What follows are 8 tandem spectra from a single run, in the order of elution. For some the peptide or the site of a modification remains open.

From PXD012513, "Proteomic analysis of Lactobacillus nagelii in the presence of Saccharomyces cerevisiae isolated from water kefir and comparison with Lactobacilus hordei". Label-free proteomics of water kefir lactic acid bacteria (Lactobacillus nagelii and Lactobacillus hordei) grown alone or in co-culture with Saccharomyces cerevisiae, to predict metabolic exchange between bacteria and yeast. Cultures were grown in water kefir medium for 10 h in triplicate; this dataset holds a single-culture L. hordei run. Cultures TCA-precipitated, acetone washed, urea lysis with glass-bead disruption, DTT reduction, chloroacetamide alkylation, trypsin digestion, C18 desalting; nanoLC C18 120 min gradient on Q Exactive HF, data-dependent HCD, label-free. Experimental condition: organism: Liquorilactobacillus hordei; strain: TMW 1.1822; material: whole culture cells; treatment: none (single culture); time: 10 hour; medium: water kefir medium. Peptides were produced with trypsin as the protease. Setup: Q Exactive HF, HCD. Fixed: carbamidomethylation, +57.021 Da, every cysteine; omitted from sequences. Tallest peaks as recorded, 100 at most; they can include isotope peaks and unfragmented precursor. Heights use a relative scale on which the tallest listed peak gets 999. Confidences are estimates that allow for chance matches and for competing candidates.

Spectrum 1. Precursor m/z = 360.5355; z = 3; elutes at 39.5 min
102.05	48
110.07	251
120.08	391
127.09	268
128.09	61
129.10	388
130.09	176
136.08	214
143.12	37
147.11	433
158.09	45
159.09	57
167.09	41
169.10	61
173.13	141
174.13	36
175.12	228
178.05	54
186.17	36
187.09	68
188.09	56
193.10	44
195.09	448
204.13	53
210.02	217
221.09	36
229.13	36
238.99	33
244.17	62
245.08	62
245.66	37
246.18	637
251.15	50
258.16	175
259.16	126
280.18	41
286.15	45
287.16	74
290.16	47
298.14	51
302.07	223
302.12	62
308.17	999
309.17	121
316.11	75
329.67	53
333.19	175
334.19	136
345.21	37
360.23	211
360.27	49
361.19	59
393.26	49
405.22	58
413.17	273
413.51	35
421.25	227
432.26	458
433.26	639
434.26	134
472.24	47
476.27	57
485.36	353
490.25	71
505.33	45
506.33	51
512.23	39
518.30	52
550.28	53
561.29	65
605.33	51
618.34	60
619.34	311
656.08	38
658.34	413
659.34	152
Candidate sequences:
- LGHIPAEDVK selected as M+1 | 0.99
Bonds covered: 6 of 9; Protein: Adenylosuccinate lyase (BSQ49_03460, A0A3S6QMZ9); Protein's organism: Liquorilactobacillus hordei
Fragment ions: 147.11 is y1+, 246.18 is y2+, 490.25 is y4+, 561.29 is y5+, 658.34 is y6+, 329.67 is y6++, 308.17 is b3+, 421.25 is b4+, 129.10 is y1-H2O+, 130.09 is y1-NH3+, 472.24 is y4-H2O+, 290.16 is b3-H2O+, 143.12 is a2+, 280.18 is a3+, 393.26 is a4+, 298.14 is internal PAE, 316.11 is internal AED, 405.22 is internal GHIP, 413.17 is internal PAED, 102.05 is immonium E, 110.07 is immonium H, 659.34 is y6+ M+1

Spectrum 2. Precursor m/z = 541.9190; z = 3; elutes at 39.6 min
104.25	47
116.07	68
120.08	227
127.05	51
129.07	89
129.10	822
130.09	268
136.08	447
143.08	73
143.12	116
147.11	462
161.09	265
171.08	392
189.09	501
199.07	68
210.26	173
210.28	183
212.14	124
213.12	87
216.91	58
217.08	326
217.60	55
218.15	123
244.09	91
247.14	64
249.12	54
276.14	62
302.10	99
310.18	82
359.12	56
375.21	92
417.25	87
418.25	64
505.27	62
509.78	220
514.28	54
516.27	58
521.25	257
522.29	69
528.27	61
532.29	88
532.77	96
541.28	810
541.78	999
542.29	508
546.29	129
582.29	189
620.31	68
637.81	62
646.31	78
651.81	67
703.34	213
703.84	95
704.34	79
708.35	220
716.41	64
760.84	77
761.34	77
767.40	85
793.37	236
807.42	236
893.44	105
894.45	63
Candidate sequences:
- TDNEMEEVKEAQAK selected as M+2 | 0.99
Bonds covered: 8 of 13; Protein: DNA gyrase subunit B (gyrB, A0A3S6QLJ1); Protein's organism: Liquorilactobacillus hordei
Fragment ions: 147.11 is y1+, 218.15 is y2+, 417.25 is y4+, 546.29 is y5+, 516.27 is y9++, 646.31 is y11++, 703.34 is y12++, 760.84 is y13++, 217.08 is b2+, 129.10 is y1-H2O+, 130.09 is y1-NH3+, 528.27 is y5-H2O+, 199.07 is b2-H2O+, 189.09 is a2+, 359.12 is internal DNE, 761.34 is y13++ M+1

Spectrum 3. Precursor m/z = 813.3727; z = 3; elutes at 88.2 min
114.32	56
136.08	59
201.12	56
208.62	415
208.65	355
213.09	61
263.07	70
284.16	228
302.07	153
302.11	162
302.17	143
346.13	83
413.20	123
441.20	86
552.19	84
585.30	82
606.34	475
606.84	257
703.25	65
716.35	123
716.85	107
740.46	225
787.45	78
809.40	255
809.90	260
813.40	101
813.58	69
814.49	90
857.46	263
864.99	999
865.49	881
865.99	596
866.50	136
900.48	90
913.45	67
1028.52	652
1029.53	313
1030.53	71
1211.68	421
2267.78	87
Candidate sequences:
- ETDIM[+15.9949]DVWFDSGSSHQGVLAAR selected as M+1 | 0.60
Fragment ions: 585.30 is y12++, 716.35 is y14++, 809.40 is y15++, 346.13 is b3+, 213.09 is b2-H2O+, 441.20 is b4-H2O+, 703.25 is b6-H2O+, 716.85 is y14++ M+1, 809.90 is y15++ M+1

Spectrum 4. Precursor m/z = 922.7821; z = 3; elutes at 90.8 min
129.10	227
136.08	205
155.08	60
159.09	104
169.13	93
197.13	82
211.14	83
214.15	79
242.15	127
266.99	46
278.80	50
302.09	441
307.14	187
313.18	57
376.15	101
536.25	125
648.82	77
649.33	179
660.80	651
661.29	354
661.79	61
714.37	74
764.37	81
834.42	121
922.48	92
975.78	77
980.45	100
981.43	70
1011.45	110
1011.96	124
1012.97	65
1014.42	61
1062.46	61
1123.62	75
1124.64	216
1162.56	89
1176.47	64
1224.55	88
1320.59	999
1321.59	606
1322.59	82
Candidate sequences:
- QLAQCKPIYETLPGWSEDITQCK selected as M+1 | 0.90
Bonds covered: 8 of 22; Protein: Adenylosuccinate synthetase (purA, A0A3Q8CWR7); Protein's organism: Liquorilactobacillus hordei
Fragment ions: 307.14 is y2+, 536.25 is y4+, 649.33 is y5+, 764.37 is y6+, 980.45 is y8+, 1320.59 is y11+, 660.80 is y11++, 242.15 is b2+, 313.18 is b3+, 129.10 is y1-H2O+, 714.37 is b12-H2O++, 214.15 is a2+, 155.08 is internal PG, 211.14 is internal PI, 136.08 is immonium Y, 159.09 is immonium W, 661.29 is y11++ M+1, 661.79 is y11++ M+2, 1321.59 is y11+ M+1, 1322.59 is y11+ M+2

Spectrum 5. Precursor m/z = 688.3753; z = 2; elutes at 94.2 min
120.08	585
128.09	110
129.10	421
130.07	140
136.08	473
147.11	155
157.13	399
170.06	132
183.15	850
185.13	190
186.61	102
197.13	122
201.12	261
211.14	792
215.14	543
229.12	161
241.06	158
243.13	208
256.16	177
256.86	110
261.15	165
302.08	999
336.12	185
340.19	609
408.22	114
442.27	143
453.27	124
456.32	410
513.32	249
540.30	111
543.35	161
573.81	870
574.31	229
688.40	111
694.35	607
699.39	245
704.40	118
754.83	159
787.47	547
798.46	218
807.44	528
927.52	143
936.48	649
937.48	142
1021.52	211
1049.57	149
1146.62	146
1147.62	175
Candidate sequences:
- IDPLEISQAFNK selected as M+1 | 0.90
Bonds covered: 8 of 11; Protein: Uncharacterized protein (BSQ49_12250, A0A3Q8CZK6); Protein's organism: Liquorilactobacillus hordei
Fragment ions: 147.11 is y1+, 261.15 is y2+, 408.22 is y3+, 694.35 is y6+, 807.44 is y7+, 936.48 is y8+, 1049.57 is y9+, 1146.62 is y10+, 573.81 is y10++, 229.12 is b2+, 129.10 is y1-H2O+, 201.12 is a2+, 340.19 is internal PLE, 453.27 is internal PLEI, 540.30 is internal PLEIS, 120.08 is immonium F, 574.31 is y10++ M+1, 937.48 is y8+ M+1, 1147.62 is y10+ M+1

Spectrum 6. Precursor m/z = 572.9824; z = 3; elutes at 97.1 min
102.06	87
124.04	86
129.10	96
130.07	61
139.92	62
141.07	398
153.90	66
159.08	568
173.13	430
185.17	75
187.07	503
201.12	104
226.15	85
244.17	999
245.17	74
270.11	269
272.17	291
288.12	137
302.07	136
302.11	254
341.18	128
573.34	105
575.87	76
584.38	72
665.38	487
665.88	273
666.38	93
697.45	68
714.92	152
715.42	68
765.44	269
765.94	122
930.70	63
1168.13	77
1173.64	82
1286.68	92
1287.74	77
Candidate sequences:
- GETVVDRFDLLNLPK selected as M+1 | 0.90
Bonds covered: 6 of 14; Protein: Pyrimidine-specific ribonucleoside hydrolase RihA (BSQ49_11080, A0A3Q8CY80); Protein's organism: Liquorilactobacillus hordei
Fragment ions: 244.17 is y2+, 584.38 is y5+, 697.45 is y6+, 665.38 is y11++, 714.92 is y12++, 765.44 is y13++, 187.07 is b2+, 288.12 is b3+, 129.10 is y1-H2O+, 226.15 is y2-H2O+, 270.11 is b3-H2O+, 159.08 is a2+, 173.13 is internal TV-CO, 201.12 is internal TV, 102.06 is immonium E, 245.17 is y2+ M+1, 665.88 is y11++ M+1, 666.38 is y11++ M+2, 715.42 is y12++ M+1, 765.94 is y13++ M+1

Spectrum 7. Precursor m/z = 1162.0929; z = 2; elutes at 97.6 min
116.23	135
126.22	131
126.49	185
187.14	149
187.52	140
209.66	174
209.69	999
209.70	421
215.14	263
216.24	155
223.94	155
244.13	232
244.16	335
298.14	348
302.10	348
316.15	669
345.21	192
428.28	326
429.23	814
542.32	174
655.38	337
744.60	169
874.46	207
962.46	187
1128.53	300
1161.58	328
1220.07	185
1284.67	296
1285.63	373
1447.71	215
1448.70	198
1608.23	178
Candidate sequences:
- DSIIIFNAYGVDTQEPNVTPK selected as M+2 | 0.90
Bonds covered: 8 of 20; Protein: Signal peptidase I (BSQ49_10510, A0A3Q8CAD0); Protein's organism: Liquorilactobacillus hordei
Fragment ions: 244.16 is y2+, 345.21 is y3+, 655.38 is y6+, 1128.53 is y10+, 1447.71 is y13+, 316.15 is b3+, 429.23 is b4+, 542.32 is b5+, 874.46 is b8+, 298.14 is b3-H2O+, 1448.70 is y13+ M+1

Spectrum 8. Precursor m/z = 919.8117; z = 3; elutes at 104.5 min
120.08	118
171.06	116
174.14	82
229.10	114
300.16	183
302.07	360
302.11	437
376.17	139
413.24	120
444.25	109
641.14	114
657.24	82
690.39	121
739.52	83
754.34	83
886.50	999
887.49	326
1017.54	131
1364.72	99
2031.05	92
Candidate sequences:
- LGEIITPHGTFPTPMFMPVGTQASVK selected as M+1 | 0.60
Fragment ions: 690.39 is y7+, 886.50 is y9+, 1017.54 is y10+, 300.16 is b3+, 413.24 is b4+, 1364.72 is b13+, 229.10 is internal PM, 120.08 is immonium F